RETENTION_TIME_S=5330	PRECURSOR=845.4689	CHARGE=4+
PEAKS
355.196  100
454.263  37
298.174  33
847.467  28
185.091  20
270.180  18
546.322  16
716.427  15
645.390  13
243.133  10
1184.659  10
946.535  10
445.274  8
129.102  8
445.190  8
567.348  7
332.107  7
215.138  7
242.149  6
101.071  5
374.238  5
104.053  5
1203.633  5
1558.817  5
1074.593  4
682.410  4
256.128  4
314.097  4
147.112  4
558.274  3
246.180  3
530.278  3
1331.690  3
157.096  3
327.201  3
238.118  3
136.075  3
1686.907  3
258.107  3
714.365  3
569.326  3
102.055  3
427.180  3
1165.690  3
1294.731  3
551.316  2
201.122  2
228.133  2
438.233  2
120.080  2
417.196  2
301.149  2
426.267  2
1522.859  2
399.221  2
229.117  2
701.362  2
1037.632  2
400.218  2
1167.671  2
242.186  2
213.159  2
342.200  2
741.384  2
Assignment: (ac)-AALGVLESDLPSAVTLLKNLQEQVMAVTAQVK - 0.99
PTMs: acetylation on the N-terminus
Theoretical neutral mass: 3377.8480 Da
Matched intensity: 91%
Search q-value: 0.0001
Source protein: Neuroguidin (NGDN, Q8NEJ9)
Precursor neutral mass: 3377.846 Da
What each peak is:
101.071 imm(Q)
102.055 imm(E)
104.053 imm(M)
129.102 y1-H2O
147.112 y1
157.096 a2
185.091 b2
201.122 int VT
213.159 int VL
215.138 int TL
228.133 int NL
229.117 int DL
238.118 int PSA-H2O
242.149 int LQ
242.186 int LK
243.133 int LE
246.180 y2
256.128 int PSA
258.107 int QE
270.180 a3
298.174 b3
301.149 int TAQ
314.097 int ESD-H2O
327.201 a4
332.107 int ESD
342.200 int VLE
355.196 b4
374.238 y3
399.221 int GVLE
400.218 int VTAQ
426.267 a5
445.190 int LESD
445.274 y4
454.263 b5
546.322 y5
567.348 b6
569.326 int PSAVTL
645.390 y6
716.427 y7
847.467 y8
946.535 y9
1074.593 y10
1184.659 y22^2
1203.633 y11
1331.690 y12
1558.817 y14
1686.907 y15

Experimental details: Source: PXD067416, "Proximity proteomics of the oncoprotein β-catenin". Sample organism: Homo sapiens. Proteins were proteolysed with trypsin. Fragmentation by HCD; spectra measured on LTQ Orbitrap Velos.